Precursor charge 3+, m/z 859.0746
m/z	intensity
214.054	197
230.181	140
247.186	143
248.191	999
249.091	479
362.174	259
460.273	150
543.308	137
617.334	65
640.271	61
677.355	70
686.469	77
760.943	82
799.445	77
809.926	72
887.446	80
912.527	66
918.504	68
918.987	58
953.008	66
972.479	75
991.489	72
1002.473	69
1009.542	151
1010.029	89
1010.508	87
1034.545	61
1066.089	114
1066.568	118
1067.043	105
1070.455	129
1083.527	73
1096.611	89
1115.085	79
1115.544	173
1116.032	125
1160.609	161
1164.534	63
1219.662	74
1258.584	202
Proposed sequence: TM(+15.99)IIS(+79.97)PER(+6.02)LDPFADGGK(+4.03)T(+79.97)PDPK(+4.03)
Certainty: 0.90
Formula: C99[13C]6H163[2H]8N27O41P2S; Theoretical neutral mass: 2574.2025 Da; Mass error: -0.2 ppm; Bonds covered: 7 of 21; Protein: Splicing factor 3B subunit 1 (SF3B1, O75533); Location: 125-146; Precursor neutral mass: 2574.202 Da
Matched peaks:
| m/z | ion |
|---|---|
| 248.191 | y2 +PK(+4.03) |
| 460.273 | y4 +PD |
| 887.446 | y8 |
| 1002.473 | y9 +D |
| 249.091 | b2 +TM(+15.99) |
| 362.174 | b3 +I |
| 1258.584 | b10 |
| 230.181 | y2-18 |
| 543.308 | y5-98 |
| 1219.662 | y12-98 |
| 918.504 | y17-98^2 |
| 1115.085 | y20-98^2 |
| 1160.609 | b10-98 |
| 918.987 | b17-98^2 |
| 617.334 | internal PER(+6.02)LD |

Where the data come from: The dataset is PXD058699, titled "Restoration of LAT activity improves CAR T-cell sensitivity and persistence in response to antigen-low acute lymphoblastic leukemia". The sample analysed here came from Homo sapiens. Conditions of this sample: strain: Jurkat (CD22BBz CAR clone) co-incubated with NALM6; material: cells; time: 15 min co-incubation; extract: phosphopeptides (TiO2 and Fe-NTA enrichment); fraction: high pH fraction 6. Digestion protease: trypsin. Acquisition: HCD on Q Exactive HF-X.